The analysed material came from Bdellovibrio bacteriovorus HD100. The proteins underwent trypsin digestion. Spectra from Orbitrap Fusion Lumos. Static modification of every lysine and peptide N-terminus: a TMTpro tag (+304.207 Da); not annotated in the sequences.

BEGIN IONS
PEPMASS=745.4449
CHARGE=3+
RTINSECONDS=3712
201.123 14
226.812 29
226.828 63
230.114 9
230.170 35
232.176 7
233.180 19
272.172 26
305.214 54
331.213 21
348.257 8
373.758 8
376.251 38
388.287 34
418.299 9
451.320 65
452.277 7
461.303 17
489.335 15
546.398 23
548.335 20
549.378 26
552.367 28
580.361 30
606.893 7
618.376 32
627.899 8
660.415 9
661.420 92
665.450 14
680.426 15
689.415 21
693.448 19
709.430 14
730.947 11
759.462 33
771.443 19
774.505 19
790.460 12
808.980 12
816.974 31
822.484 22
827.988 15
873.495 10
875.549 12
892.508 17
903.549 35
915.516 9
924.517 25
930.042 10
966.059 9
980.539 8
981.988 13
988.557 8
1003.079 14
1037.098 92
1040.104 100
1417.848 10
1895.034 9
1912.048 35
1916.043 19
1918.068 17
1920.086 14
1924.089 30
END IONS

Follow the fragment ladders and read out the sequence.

A precursor at m/z 745.4449 with charge 3+ means a neutral mass of 2233.313 Da.

y fragments, read from the C-terminus, starting with one water and one proton (19.018):
y1 451.320: +432.302 = K(+304.21)
y2 580.361: +129.041 = E
y3 693.448: +113.087 = L/I
y4 822.484: +129.036 = E
y6 1417.848: +595.364 = a gap that fits K(+304.21) + Y (order open)
From: last y ion; to: whole peptide (MH+); difference: 816.47 = residues not identified by this step

b series, read from the N-terminus, starting from a proton (1.007):
b1 376.251: +375.244 = A with the terminal +304.21
b2 489.335: +113.084 = L/I
b3 618.376: +129.041 = E
b4 689.415: +71.039 = A
b6 980.539: +291.124 = a gap that fits Q + Y (order open)

Given the precursor mass, the b ion at 689.415 and the y ion at 1417.848 break bonds that are 128.06 apart: Q
Given the precursor mass, the b ion at 980.539 and the y ion at 1417.848 break bonds that are 163.06 apart: Y
Given the precursor mass, the b ion at 980.539 and the y ion at 822.484 break bonds that are 432.30 apart: K(+304.21)

The matched peptide is ALEAQYKEIEK, calculated mass 2233.314 Da. Note that the steps do not separate L from I.

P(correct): 99%
Matched peaks: 305.21 is tag ion; 348.26 is a(1); 376.25 is b(1); 451.32 is y(1); 489.34 is b(2); 580.36 is y(2); 618.38 is b(3); 627.90 is y(5)++; 661.42 is a(4); 689.42 is b(4); 693.45 is y(3); 709.43 is y(6)++; 771.44 is b(8)++; 808.98 is y(8)++; 822.48 is y(4); 827.99 is b(9)++; 873.50 is y(9)++; 892.51 is b(10)++; 930.04 is y(10)++; 980.54 is b(6); 1417.85 is y(6)